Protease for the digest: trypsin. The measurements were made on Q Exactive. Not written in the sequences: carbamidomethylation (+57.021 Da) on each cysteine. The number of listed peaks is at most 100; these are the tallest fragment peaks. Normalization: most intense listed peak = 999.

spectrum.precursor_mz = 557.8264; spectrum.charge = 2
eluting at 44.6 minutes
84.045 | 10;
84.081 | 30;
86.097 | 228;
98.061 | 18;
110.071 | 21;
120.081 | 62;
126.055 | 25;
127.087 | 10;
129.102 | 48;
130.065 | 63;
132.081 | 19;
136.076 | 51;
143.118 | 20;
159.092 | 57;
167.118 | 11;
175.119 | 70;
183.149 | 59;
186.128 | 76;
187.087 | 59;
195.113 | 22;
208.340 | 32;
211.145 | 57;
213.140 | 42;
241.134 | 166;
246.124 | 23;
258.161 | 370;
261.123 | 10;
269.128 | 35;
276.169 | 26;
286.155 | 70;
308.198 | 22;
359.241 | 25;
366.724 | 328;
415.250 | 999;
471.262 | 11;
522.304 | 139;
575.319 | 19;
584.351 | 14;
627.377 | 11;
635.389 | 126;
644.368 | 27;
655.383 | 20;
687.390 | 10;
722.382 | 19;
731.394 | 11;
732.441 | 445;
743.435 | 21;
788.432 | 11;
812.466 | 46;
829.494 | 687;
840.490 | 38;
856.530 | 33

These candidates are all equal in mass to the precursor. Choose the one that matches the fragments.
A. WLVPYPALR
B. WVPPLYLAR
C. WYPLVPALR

Option B: WVPPLYLAR.

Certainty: 0.99
Assigned peaks:
175.119: y1 +R
359.241: y3 +LA
522.304: y4 +Y
635.389: y5 +L
732.441: y6 +P
366.724: y6^2
829.494: y7 +P
415.250: y7^2
286.155: b2 +WV
812.466: y7-NH3
258.161: a2
167.118: int(PP-CO)
183.149: int(PL-CO)
195.113: int(PP)
211.145: int(PL)
308.198: int(PPL)
471.262: int(PPLY)
655.383: int(PPLYLA)
86.097: imm. L/I
136.076: imm. Y
159.092: imm. W